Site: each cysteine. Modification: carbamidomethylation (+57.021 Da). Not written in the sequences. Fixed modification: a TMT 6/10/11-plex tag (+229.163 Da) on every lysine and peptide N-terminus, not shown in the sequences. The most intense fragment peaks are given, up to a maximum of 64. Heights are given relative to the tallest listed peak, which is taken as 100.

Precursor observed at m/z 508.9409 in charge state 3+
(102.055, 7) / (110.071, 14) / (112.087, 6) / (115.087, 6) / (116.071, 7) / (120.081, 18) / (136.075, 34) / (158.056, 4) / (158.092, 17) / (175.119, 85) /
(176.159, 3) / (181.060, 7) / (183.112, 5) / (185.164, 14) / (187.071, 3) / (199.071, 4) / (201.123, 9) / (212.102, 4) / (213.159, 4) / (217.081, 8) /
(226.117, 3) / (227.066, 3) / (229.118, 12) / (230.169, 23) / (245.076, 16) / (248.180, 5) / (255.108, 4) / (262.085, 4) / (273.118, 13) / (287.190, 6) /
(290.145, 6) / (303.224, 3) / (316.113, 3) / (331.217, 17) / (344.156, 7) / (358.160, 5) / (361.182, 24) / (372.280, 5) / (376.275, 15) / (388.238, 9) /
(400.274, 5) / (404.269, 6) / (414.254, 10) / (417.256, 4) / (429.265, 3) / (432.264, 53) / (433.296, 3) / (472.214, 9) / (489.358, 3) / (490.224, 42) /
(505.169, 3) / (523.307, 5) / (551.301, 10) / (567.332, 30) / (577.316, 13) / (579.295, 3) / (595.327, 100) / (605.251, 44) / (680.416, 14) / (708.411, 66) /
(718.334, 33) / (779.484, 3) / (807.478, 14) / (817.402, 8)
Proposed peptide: TTYLVLDEADR (0.99)
Theoretical neutral mass: 1523.8034 Da; Precursor error: -1.7 ppm; Share of listed intensity explained: 82%; Bond coverage: 10 of 10; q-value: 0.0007; Protein: Probable ATP-dependent RNA helicase DDX5 (Ddx5, Q61656); Location: 242-252; Order taken from the database: none
Annotated peaks:
102.06  immonium E
112.09  immonium R-NH3
136.08  immonium Y
158.09  y1-NH3
175.12  y1
185.16  internal LV-CO
187.07  internal AD
201.12  internal LD-CO
213.16  internal LV
217.08  internal DE-CO
227.07  internal DE-H2O
229.12  internal LD
230.17  whole tag
245.08  internal DE
273.12  y2-NH3
290.15  y2
303.22  a1
316.11  internal DEA
331.22  b1
344.16  y3-NH3
358.16  internal LDE
361.18  y3
404.27  a2
414.25  b2-H2O
432.26  b2
472.21  y4-H2O
490.22  y4
567.33  a3
577.32  b3-H2O
595.33  b3
605.25  y5
680.42  a4
708.41  b4
718.33  y6
779.48  a5
807.48  b5
817.40  y7

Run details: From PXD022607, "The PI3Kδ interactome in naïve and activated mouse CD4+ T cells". Taxonomy: Mus musculus. Sample details: material: CD4+ T cell blasts; extract: streptavidin affinity purification; mixed: p110δ-AviTag vs control pull-down, unstimulated vs TCR-stimulated. Proteins were digested with trypsin. Instrument: Q Exactive Plus, HCD.